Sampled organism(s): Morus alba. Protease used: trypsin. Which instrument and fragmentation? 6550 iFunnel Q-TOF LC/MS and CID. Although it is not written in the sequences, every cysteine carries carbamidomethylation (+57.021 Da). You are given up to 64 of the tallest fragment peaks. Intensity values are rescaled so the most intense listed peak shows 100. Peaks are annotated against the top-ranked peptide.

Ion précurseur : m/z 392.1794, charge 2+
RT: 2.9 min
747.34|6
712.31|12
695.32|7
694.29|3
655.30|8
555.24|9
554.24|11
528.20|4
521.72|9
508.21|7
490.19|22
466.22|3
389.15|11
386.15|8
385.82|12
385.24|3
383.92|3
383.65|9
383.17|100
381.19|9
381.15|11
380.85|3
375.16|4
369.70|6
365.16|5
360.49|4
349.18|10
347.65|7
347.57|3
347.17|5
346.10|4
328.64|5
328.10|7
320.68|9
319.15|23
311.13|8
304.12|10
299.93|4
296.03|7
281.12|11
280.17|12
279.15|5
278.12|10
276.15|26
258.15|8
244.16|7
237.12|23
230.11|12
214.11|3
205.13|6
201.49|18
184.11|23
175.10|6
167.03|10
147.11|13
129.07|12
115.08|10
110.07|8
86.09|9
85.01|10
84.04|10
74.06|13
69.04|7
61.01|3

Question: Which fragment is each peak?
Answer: 147.11 y1 +K, 276.15 y2 +E, 554.24 y4 +YD, 655.30 y5 +T, 712.31 y6 +G, 129.07 b2 +AG, 230.11 b3 +T, 508.21 b5 +YD, 258.15 y2-18, 319.15 y5-18^2, 694.29 y6-18, 347.65 y6-18^2, 375.16 b4-18, 490.19 b5-18, 383.17 p-18^2, 74.06 imm. T, 84.04 imm. E-18

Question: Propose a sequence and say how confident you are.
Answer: AGTYDEK, 0.95

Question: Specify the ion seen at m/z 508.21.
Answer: The m/z 508.21 peak is b5, meaning the first 5 residues (AGTYD), charge 1+.

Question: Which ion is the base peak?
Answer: Ion p-18^2 is the peak at m/z 383.17: the whole peptide after loss of water.